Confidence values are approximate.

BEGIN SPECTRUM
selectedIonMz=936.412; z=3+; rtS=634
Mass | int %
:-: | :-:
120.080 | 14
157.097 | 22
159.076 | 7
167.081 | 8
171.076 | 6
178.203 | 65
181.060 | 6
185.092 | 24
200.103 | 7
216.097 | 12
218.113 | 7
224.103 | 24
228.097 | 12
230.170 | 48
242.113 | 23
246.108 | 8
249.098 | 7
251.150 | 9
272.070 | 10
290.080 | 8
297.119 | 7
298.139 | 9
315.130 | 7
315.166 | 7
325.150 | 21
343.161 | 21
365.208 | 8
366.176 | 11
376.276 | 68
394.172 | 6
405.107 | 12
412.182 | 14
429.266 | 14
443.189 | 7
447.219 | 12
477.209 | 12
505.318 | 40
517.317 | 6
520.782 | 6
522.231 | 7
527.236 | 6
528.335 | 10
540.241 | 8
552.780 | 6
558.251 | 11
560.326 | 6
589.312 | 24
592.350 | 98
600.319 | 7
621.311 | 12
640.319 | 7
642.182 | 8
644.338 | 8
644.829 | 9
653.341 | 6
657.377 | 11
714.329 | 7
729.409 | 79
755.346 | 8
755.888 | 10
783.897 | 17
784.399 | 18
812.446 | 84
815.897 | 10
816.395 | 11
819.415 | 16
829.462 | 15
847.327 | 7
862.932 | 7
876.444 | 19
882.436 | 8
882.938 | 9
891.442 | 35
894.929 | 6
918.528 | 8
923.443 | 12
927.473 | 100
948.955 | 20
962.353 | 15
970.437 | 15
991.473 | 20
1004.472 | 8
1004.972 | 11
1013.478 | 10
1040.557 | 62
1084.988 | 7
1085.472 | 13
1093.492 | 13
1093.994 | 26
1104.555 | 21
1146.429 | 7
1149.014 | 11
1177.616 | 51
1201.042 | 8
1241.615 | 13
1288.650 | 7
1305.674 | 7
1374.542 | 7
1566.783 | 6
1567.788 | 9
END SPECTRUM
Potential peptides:
#1 PSGTSQC(cam)EDGSAGGFQHLDM(ox)HSEK(tmt), probability 99%
Modified residues: carbamidomethylation on C7, oxidation on M20 and a TMT 6/10/11-plex tag on K24
Formula: C111[13C]4H176N33[15N]O44S2
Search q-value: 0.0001
Source protein: Cystathionine beta-synthase (Cbs, Q91WT9)
Protein positions: 2-25
Species: Mus musculus
Precursor neutral mass: 2806.214 Da
Residues whose order the peaks leave open: P1-S2, S5-Q6, C7-E8, S11-A12, G13-Q16
Matched peaks:
m/z 927.473: y6-CH4SO
m/z 592.350: y3
m/z 812.446: y5-CH4SO
m/z 729.409: y4
m/z 376.276: y1
m/z 1040.557: y7-CH4SO
m/z 1177.616: y8-CH4SO
m/z 230.170: whole tag
m/z 505.318: y2
m/z 891.442: y15-CH4SO^2
m/z 224.103: b3-H2O
m/z 185.092: b2
m/z 589.312: y8-CH4SO^2
m/z 242.113: b3
m/z 157.097: a2
m/z 1104.555: y7
m/z 343.161: b4
m/z 325.150: b4-H2O
m/z 991.473: y6
m/z 876.444: y5
m/z 784.399: y12-CH4SO^2 M+1
m/z 783.897: y12-CH4SO^2
m/z 962.353: b9
m/z 120.080: immonium F
m/z 412.182: b5-H2O
m/z 1241.615: y8
m/z 216.097: internal GSA
m/z 923.443: y15^2
m/z 228.097: internal SGT-H2O
m/z 621.311: y8^2
m/z 405.107: internal C(cam)ED
m/z 558.251: b6
m/z 816.395: y12^2 M+1
m/z 366.176: internal HLD
m/z 815.897: y12^2
m/z 1567.788: y12-CH4SO M+1
m/z 540.241: b6-H2O
m/z 365.208: y4^2
m/z 246.108: internal SGT
m/z 167.081: b2-H2O
m/z 315.166: a4
m/z 862.932: y14-CH4SO^2
m/z 847.327: b8
m/z 1305.674: y9-CH4SO
m/z 1566.783: y12-CH4SO
m/z 552.780: y7^2
m/z 894.929: y14^2
m/z 520.782: y7-CH4SO^2

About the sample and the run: Sample origin: Mus musculus. Sample conditions: run type: fraction series; material: liver; genotype: Hlcs floxed; time: 24 h fasted; tmt mix: eGFP-injected control and iCre-injected Hlcs liver knockout; fraction: 1. The peptides come from proteins digested with trypsin. The instrument was Orbitrap Fusion Lumos, and the fragmentation method was HCD.